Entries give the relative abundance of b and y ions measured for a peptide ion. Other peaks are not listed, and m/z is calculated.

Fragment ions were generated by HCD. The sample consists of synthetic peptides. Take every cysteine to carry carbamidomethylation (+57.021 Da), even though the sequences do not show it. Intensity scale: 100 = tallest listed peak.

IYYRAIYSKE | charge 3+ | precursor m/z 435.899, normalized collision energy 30
148.06	22.8 (y1)
276.16	35.9 (y2)
277.15	12.0 (b2)
334.18	1.1 (b5^2)
363.19	22.8 (y3)
433.74	4.3 (y7^2)
515.27	77.2 (y8^2)
515.77	45.7 (b8^2)
526.25	16.3 (y4)
596.32	3.3 (b4)
596.80	100.0 (y9^2)
667.36	52.2 (b5)
710.37	3.3 (y6)
780.44	2.2 (b6)
866.47	2.2 (y7)
1030.54	1.1 (b8)

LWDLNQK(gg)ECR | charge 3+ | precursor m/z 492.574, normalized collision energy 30
175.12	29.0 (y1)
300.17	38.0 (b2)
335.15	62.0 (y2)
353.67	6.0 (y4^2)
415.20	36.0 (b3)
417.70	15.0 (y5^2)
464.19	100.0 (y3)
474.72	41.0 (y6^2)
528.28	5.0 (b4)
531.26	34.0 (y7^2)
588.77	47.0 (y8^2)
681.81	63.0 (y9^2)
706.33	75.0 (y4)
834.39	50.0 (y5)
948.43	66.0 (y6)
1061.52	20.0 (y7)
1176.54	14.0 (y8)

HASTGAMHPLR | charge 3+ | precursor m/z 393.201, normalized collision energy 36
175.12	65.0 (y1)
193.13	2.0 (y3^2)
209.10	46.0 (b2)
261.66	7.0 (y4^2)
288.20	13.0 (y2)
296.14	4.0 (b3)
327.18	1.0 (y5^2)
385.26	100.0 (y3)
391.21	1.0 (y7^2)
397.17	4.0 (b8^2)
454.20	12.0 (b5)
522.31	25.0 (y4)
525.24	27.0 (b6)
653.36	13.0 (y5)
656.28	5.0 (b7)
724.39	6.0 (y6)
781.41	15.0 (y7)
882.46	5.0 (y8)

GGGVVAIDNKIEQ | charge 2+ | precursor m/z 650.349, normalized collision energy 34
115.05	3.0 (b2)
147.08	17.0 (y1)
172.07	23.0 (b3)
271.14	100.0 (b4)
276.12	4.0 (y2)
370.21	17.0 (b5)
441.25	22.0 (b6)
517.30	9.0 (y4)
554.33	5.0 (b7)
631.34	11.0 (y5)
669.36	2.0 (b8)
746.37	15.0 (y6)
783.40	1.0 (b9)
859.45	11.0 (y7)
911.49	4.0 (b10)
930.49	20.0 (y8)
1024.58	9.0 (b11)
1029.56	10.0 (y9)
1153.62	6.0 (b12)

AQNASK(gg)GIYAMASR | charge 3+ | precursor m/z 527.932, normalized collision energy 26
175.12	5.0 (y1)
200.10	33.0 (b2)
232.62	1.0 (y4^2)
262.15	7.0 (y2)
268.14	2.0 (y5^2)
314.15	9.0 (b3)
333.19	25.0 (y3)
349.67	17.0 (y6^2)
385.18	15.0 (b4)
386.19	2.0 (b7^2)
406.21	2.0 (y7^2)
434.72	1.0 (y8^2)
442.73	5.0 (b8^2)
464.23	57.0 (y4)
472.22	5.0 (b5)
524.26	2.0 (b9^2)
535.27	78.0 (y5)
555.79	7.0 (y9^2)
559.78	3.0 (b10^2)
599.31	21.0 (y10^2)
625.30	2.0 (b11^2)
634.82	17.0 (y11^2)
691.85	41.0 (y12^2)
698.33	100.0 (y6)
714.35	4.0 (b6)
771.37	15.0 (b7)
811.41	6.0 (y7)
868.43	26.0 (y8)
884.46	20.0 (b8)
1047.52	2.0 (b9)
1110.57	2.0 (y9)

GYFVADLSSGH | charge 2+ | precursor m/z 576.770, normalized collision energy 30
156.08	22.0 (y1)
213.10	17.0 (y2)
221.09	33.0 (b2)
300.13	20.0 (y3)
368.16	55.0 (b3)
387.16	28.0 (y4)
466.73	3.0 (y9^2)
467.23	6.0 (b4)
500.25	24.0 (y5)
538.27	1.0 (b5)
615.27	32.0 (y6)
686.31	100.0 (y7)
785.38	43.0 (y8)
932.45	20.0 (y9)

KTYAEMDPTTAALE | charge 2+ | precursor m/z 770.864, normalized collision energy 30
148.06	39.0 (y1)
230.15	2.0 (b2)
261.14	100.0 (y2)
332.18	9.0 (y3)
393.21	3.0 (b3)
403.22	4.0 (y4)
420.18	2.0 (b7^2)
464.25	11.0 (b4)
468.71	6.0 (b8^2)
504.27	2.0 (y5)
519.23	6.0 (b9^2)
569.76	17.0 (b10^2)
593.29	16.0 (b5)
605.28	21.0 (b11^2)
640.79	19.0 (b12^2)
697.34	3.0 (b13^2)
702.37	6.0 (y7)
724.33	15.0 (b6)
839.36	57.0 (b7)
1037.46	17.0 (b9)
1138.51	13.0 (b10)
1209.55	26.0 (b11)
1280.58	63.0 (b12)

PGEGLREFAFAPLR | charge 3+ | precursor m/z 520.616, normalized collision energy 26
155.08	12.0 (b2)
175.12	8.0 (y1)
193.13	3.0 (y3^2)
228.65	2.0 (y4^2)
284.12	7.0 (b3)
302.18	4.0 (y5^2)
305.67	2.0 (b6^2)
370.19	3.0 (b7^2)
411.24	1.0 (y7^2)
443.72	8.0 (b8^2)
456.29	13.0 (y4)
479.24	17.0 (b9^2)
552.78	10.0 (b10^2)
553.81	2.0 (y9^2)
588.30	7.0 (b11^2)
603.36	16.0 (y5)
610.35	3.0 (y10^2)
638.86	23.0 (y11^2)
674.40	7.0 (y6)
703.38	33.0 (y12^2)
731.89	100.0 (y13^2)
886.44	2.0 (b8)
957.48	6.0 (b9)
1175.58	2.0 (b11)

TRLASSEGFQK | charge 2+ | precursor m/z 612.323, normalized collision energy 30
147.11	40.0 (y1)
275.17	21.0 (y2)
401.71	10.0 (b8^2)
422.24	4.0 (y3)
442.28	9.0 (b4)
475.24	7.0 (b9^2)
479.26	23.0 (y4)
529.31	4.0 (b5)
561.80	3.0 (y10^2)
608.30	3.0 (y5)
616.34	10.0 (b6)
695.34	3.0 (y6)
745.38	36.0 (b7)
782.37	7.0 (y7)
802.41	78.0 (b8)
853.41	4.0 (y8)
949.47	100.0 (b9)
966.49	24.0 (y9)
1077.53	65.0 (b10)

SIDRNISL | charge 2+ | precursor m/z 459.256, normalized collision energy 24
132.10	37.0 (y1)
201.12	24.0 (b2)
219.13	62.0 (y2)
293.65	1.0 (b5^2)
316.15	2.0 (b3)
332.22	1.0 (y3)
350.19	10.0 (b6^2)
393.71	27.0 (b7^2)
415.74	2.0 (y7^2)
472.25	3.0 (b4)
586.29	26.0 (b5)
602.36	4.0 (y5)
699.38	100.0 (b6)
717.39	81.0 (y6)
786.41	53.0 (b7)

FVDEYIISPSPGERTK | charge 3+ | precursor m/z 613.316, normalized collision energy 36
147.11	1.0 (y1)
247.14	19.0 (b2)
344.19	26.0 (y6^2)
362.17	15.0 (b3)
387.71	4.0 (y7^2)
404.26	7.0 (y3)
436.24	14.0 (y8^2)
479.75	12.0 (y9^2)
491.21	6.0 (b4)
590.33	12.0 (y5)
654.28	9.0 (b5)
674.37	2.0 (y12^2)
687.38	73.0 (y6)
767.36	5.0 (b6)
774.41	25.0 (y7)
871.46	100.0 (y8)
958.50	97.0 (y9)
1071.58	58.0 (y10)
1184.66	10.0 (y11)

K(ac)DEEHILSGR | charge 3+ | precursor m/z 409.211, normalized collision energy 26
175.12	3.0 (y1)
232.14	4.0 (y2)
273.17	3.0 (y5^2)
286.14	10.0 (b2)
319.17	37.0 (y3)
341.15	31.0 (b5^2)
341.70	24.0 (y6^2)
397.69	7.0 (b6^2)
406.22	11.0 (y7^2)
415.18	6.0 (b3)
432.26	100.0 (y4)
454.23	1.0 (b7^2)
470.75	15.0 (y8^2)
528.26	91.0 (y9^2)
544.22	10.0 (b4)
545.34	40.0 (y5)
681.28	35.0 (b5)
682.40	7.0 (y6)
794.37	3.0 (b6)
811.44	3.0 (y7)

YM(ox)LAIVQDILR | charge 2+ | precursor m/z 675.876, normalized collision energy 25
175.12	4.0 (y1)
288.20	4.0 (y2)
311.11	56.0 (b2)
401.29	5.0 (y3)
424.19	35.0 (b3)
495.23	32.0 (b4)
516.31	7.0 (y4)
520.83	2.0 (y9^2)
594.34	11.0 (y10^2)
608.31	12.0 (b5)
644.37	26.0 (y5)
707.38	5.0 (b6)
743.44	60.0 (y6)
835.44	2.0 (b7)
856.53	53.0 (y7)
927.56	54.0 (y8)
950.47	2.0 (b8)
1040.65	100.0 (y9)
1176.63	1.0 (b10)
1187.68	1.0 (y10)